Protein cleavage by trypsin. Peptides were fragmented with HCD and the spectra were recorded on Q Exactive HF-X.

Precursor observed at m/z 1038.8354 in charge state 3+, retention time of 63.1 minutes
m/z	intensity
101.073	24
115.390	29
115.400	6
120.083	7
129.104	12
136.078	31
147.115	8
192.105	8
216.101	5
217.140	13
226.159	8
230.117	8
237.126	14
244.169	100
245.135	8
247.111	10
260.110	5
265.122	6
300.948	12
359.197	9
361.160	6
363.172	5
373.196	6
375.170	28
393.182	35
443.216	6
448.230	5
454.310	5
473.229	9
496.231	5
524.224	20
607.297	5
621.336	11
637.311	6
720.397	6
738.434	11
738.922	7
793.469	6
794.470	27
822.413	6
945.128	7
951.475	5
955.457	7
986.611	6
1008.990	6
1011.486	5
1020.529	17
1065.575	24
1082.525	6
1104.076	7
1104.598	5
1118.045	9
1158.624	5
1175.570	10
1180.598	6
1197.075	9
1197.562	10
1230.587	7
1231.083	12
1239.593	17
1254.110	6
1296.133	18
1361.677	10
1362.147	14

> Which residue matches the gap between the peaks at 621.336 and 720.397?
Between the peaks lies a gap of 99.061, matching valine (V), for which the residue mass is 99.068.

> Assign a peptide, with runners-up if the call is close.
YTQMIQDAFDQLDHEVDPTFVYVDPK, probability 99%

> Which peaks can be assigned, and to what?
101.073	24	Q immonium
115.390	29	?
115.400	6	?
120.083	7	F immonium
129.104	12	y1-H2O
136.078	31	Y immonium
147.115	8	y1
192.105	8	?
216.101	5	?
217.140	13	internal MI-CO
226.159	8	y2-H2O
230.117	8	internal TQ
237.126	14	a2
244.169	100	y2
245.135	8	internal MI
247.111	10	b2-H2O
260.110	5	internal QM
265.122	6	b2
300.948	12	?
359.197	9	y3
361.160	6	internal TQM
363.172	5	?
373.196	6	internal QMI
375.170	28	b3-H2O
393.182	35	b3
443.216	6	?
448.230	5	?
454.310	5	?
473.229	9	?
496.231	5	a4
524.224	20	b4
607.297	5	?
621.336	11	y5
637.311	6	b5
720.397	6	y6
738.434	11	?
738.922	7	?
793.469	6	?
794.470	27	?
822.413	6	?
945.128	7	?
951.475	5	y16++
955.457	7	?
986.611	6	?
1008.990	6	y17++
1011.486	5	?
1020.529	17	?
1065.575	24	y9
1082.525	6	y18++
1104.076	7	?
1104.598	5	?
1118.045	9	y19++
1158.624	5	?
1175.570	10	y20++
1180.598	6	y10
1197.075	9	?
1197.562	10	?
1230.587	7	y21-H2O++
1231.083	12	y21-NH3++
1239.593	17	y21++
1254.110	6	?
1296.133	18	y22++
1361.677	10	y23++
1362.147	14	?

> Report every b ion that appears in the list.
b2, b3, b4 and b5.